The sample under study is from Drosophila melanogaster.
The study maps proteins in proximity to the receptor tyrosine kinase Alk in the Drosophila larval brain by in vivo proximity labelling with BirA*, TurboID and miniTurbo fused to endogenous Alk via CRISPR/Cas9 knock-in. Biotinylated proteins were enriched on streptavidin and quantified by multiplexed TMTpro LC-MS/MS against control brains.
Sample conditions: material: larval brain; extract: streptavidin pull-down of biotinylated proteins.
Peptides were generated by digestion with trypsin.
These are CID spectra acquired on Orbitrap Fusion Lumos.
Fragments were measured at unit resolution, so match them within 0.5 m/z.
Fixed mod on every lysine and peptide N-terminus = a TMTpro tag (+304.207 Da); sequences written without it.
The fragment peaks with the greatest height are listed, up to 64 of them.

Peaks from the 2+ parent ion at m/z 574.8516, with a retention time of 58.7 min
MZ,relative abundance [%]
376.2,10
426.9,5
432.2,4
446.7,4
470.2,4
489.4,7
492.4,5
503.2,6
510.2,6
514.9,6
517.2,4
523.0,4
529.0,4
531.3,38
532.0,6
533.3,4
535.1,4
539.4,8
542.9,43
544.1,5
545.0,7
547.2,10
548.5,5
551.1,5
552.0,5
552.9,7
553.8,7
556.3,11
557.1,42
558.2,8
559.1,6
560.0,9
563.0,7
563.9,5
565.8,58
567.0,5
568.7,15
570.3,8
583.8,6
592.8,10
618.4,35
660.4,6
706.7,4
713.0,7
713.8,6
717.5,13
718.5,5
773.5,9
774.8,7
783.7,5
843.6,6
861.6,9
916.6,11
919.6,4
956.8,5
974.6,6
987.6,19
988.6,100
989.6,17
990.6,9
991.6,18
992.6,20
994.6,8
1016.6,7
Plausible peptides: {"AIEVGSLR": 0.99}
Modifications: only the fixed ones | Mass error: +0.1 ppm | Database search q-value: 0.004 | Observed mass: 1147.689 Da | Order not fixed by the main ion series: G5-S6
Peaks accounted for:
ion	m/z
b1	376.2
b2	489.4
y5	531.3
precursor-H2O(2+)	565.8
b3	618.4
y6	660.4
b4	717.5
b4+i	718.5
y7	773.5
b6-H2O	843.6
b6	861.6
b7	974.6